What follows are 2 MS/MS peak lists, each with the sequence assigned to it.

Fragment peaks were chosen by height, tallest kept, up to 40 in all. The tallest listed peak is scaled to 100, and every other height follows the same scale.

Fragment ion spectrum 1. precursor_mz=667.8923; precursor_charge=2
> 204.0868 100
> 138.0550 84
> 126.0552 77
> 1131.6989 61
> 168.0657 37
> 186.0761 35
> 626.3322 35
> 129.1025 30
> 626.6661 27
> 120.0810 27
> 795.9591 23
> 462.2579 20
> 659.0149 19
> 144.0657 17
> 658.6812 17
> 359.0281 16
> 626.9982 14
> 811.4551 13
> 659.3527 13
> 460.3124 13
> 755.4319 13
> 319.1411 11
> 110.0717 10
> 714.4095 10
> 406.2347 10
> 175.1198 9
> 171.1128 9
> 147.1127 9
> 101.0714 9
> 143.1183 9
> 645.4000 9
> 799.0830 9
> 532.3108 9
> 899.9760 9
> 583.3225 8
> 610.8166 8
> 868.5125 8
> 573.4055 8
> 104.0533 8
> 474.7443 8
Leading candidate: VATTSVITIVK with O-linked sugar of composition HexNAc1 (+203.079 Da) (unlocalised) - 90%
Peaks accounted for: 204.0868 = HexNAc | 138.0550 = HexNAc fragment | 1131.6989 = Y0 | 168.0657 = HexNAc-2H2O | 186.0761 = HexNAc-H2O | 129.1025 = y1-H2O | 144.0657 = HexNAc fragment | 460.3124 = y4 | 755.4319 = b8-H2O | 171.1128 = b2 | 147.1127 = y1 | 143.1183 = a2 | 868.5125 = b9-H2O | 573.4055 = y5

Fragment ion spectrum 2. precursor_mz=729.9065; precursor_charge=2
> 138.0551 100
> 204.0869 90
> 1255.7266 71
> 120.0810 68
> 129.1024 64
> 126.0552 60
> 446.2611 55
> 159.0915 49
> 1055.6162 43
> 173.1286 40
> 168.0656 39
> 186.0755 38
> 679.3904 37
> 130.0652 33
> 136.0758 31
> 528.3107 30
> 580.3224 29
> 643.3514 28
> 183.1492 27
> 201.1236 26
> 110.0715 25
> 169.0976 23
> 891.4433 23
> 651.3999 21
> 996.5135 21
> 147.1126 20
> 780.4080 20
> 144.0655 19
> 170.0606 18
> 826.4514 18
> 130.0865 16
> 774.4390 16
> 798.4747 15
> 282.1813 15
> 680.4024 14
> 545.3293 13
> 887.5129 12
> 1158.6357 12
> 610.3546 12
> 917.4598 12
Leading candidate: SLPALTQVPTTK with O-linked sugar of composition HexNAc1 (+203.079 Da) (unlocalised) - 90%
Peaks accounted for: 138.0551 = HexNAc fragment | 204.0869 = HexNAc | 1255.7266 = Y0 | 129.1024 = y1-H2O | 446.2611 = y4 | 1055.6162 = y10 | 173.1286 = a2 | 168.0656 = HexNAc-2H2O | 186.0755 = HexNAc-H2O | 528.3107 = y10++ | 201.1236 = b2 | 169.0976 = internal PA | 147.1126 = y1 | 144.0655 = HexNAc fragment | 130.0865 = y1-NH3 | 774.4390 = y7 | 282.1813 = internal LPA | 545.3293 = y5 | 887.5129 = y8 | 610.3546 = internal PALTQV

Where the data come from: This one is from Mus musculus. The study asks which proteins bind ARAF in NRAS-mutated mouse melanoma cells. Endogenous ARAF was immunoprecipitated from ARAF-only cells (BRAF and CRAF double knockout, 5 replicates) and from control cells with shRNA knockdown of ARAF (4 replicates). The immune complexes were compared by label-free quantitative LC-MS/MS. Recorded for this sample: strain: NRAS-mutated mouse melanoma cells; material: cultured melanoma cells; medium: HAM F-12 with 10% fetal bovine serum; extract: anti-ARAF immunoprecipitation, on-bead tryptic digest. Peptides were produced with trypsin as the protease. Spectra from Q Exactive HF-X, fragmentation method HCD.